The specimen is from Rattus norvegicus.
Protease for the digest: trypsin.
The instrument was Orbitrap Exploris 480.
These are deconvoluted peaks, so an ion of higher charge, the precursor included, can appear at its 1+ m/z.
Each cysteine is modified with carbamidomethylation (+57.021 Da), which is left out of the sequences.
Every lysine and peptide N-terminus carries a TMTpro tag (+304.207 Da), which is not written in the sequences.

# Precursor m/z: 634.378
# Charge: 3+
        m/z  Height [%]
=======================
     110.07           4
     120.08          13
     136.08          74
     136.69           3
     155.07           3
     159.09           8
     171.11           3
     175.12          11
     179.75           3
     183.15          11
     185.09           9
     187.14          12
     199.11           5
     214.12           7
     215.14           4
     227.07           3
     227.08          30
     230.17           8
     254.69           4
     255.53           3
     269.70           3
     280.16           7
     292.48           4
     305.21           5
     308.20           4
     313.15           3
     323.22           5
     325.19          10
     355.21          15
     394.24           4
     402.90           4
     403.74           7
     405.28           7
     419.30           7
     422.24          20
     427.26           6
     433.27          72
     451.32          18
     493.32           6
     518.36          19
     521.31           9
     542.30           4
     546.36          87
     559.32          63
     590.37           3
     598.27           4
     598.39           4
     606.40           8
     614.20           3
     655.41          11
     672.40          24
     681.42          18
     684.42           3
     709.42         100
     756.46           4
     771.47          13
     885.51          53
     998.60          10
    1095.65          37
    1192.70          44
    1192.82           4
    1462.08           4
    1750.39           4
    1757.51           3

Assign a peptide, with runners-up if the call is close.
QIYPPINVLPSLSR
Match probability: 0.99

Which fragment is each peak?
imm. Y (136.08), y1 (175.12), PS internal (185.09), NV internal (214.12), y5(2+) (280.16), intact tag (305.21), PPI internal (308.20), PIN internal (325.19), a1 (405.28), PPIN internal (422.24), b1 (433.27), a2 (518.36), PPINV internal (521.31), y5-NH3 (542.30), b2 (546.36), y5 (559.32), y6 (672.40), a3 (681.42), b3 (709.42), y7 (771.47), y8 (885.51), y9 (998.60), y10 (1095.65), y11 (1192.70)

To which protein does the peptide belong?
V-type proton ATPase subunit B, brain isoform (Atp6v1b2, P62815), residues 387 to 400.

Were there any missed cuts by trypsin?
Zero.